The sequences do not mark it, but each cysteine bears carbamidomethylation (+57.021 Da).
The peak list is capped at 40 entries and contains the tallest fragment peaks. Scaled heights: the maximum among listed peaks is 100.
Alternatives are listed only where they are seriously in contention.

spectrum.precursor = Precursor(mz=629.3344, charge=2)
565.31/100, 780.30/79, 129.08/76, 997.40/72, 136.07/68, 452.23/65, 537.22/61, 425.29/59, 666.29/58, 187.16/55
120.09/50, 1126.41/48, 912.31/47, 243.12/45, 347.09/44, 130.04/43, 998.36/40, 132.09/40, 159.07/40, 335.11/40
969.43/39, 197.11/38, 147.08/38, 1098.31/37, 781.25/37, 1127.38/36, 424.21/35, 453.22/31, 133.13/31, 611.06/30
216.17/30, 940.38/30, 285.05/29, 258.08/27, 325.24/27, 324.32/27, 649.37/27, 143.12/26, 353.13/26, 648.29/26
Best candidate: RPVVITNCGEL [0.99]
Modified residues: only the fixed ones; Elemental formula: C53H92N16O17S; Calculated mass: 1256.6547 Da; Error: -0.4 ppm; Explained intensity: 49%; Order taken from the database: R1-V3
Peak labels: b5 = 565.31; b7 = 780.30; a1 = 129.08; b9 = 997.40; b4 = 452.23; b6 = 666.29; b10 = 1126.41; b9 isotope = 998.36; y1 = 132.09; b3-18 = 335.11; b7 isotope = 781.25; b10 isotope = 1127.38; a4 = 424.21; b8 = 940.38; a3 or b6-17^2 = 325.24; b6-17 = 649.37; b3 = 353.13; b6-18 = 648.29

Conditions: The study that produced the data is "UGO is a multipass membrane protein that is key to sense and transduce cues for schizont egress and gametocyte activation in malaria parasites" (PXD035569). Biological source: Plasmodium berghei anka. Sample details: strain: ANKA; material: purified gametocytes; extract: co-immunoprecipitation, on-bead trypsin digest. Data acquired on Orbitrap Fusion Lumos. The fragment scans are low resolution (about ±0.5 m/z).